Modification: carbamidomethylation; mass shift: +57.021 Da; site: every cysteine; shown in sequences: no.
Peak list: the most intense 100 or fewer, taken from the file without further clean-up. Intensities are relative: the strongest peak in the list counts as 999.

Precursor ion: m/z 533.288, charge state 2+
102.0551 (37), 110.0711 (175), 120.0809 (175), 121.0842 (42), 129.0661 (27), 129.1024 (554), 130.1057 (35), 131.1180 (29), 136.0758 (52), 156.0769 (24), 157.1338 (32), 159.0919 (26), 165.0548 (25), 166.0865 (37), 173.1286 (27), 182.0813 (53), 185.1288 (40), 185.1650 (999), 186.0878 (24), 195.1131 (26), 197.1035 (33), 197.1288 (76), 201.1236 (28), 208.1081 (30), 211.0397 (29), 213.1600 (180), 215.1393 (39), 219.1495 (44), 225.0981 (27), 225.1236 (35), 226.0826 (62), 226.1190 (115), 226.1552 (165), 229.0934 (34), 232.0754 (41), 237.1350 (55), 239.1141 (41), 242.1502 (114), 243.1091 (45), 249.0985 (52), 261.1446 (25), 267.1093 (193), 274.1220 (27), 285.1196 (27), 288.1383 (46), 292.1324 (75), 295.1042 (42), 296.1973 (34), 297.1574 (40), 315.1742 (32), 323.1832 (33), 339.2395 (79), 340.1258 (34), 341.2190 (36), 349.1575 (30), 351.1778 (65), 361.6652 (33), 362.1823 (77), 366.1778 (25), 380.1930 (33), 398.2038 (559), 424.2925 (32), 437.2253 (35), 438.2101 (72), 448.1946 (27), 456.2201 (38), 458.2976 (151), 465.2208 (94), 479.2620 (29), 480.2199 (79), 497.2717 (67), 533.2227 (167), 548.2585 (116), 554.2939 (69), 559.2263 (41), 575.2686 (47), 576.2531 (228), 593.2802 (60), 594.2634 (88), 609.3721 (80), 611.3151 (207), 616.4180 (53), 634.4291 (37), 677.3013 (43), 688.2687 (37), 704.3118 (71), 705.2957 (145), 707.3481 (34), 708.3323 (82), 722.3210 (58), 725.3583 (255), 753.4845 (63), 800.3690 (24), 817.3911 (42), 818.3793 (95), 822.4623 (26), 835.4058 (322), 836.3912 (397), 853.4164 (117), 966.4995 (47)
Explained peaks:
- y2, 261.14
- y3, 398.20
- y4, 497.27
- y5, 554.29
- y6, 611.32
- y7, 725.36
- y8, 853.42
- y9, 966.50
- b2, 213.16
- b3, 341.22
- y3-H2O, 380.19
- y4-H2O, 479.26
- y6-H2O(2+), 297.16
- y7-H2O, 707.35
- y7-NH3, 708.33
- y8-H2O, 835.41
- y8-NH3, 836.39
- a2, 185.17
- internal NGG, 229.09
- internal VH, 237.14
- internal HE-CO, 239.11
- internal IQ, 242.15
- internal QN, 243.11
- internal HE-H2O, 249.10
- internal HE, 267.11
- internal GGVH, 351.18
- internal VHE, 366.18
- immonium E, 102.06
- immonium H, 110.07
Proposed sequence: VIQNGGVHEL (prob. 0.99)
Modifications: none | Molecular formula: C46H76N14O15 | Intensity explained: 49% | Cleavages seen: 8 of 9 | Protein match: Putative UDP-glucuronosyltransferase ugt-47 (ugt-47, Q21706) | Protein positions: 471-480 | Residues the ladder does not order: E9-L10

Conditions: The sample material stems from Caenorhabditis elegans. Peptides were generated by digestion with chymotrypsin.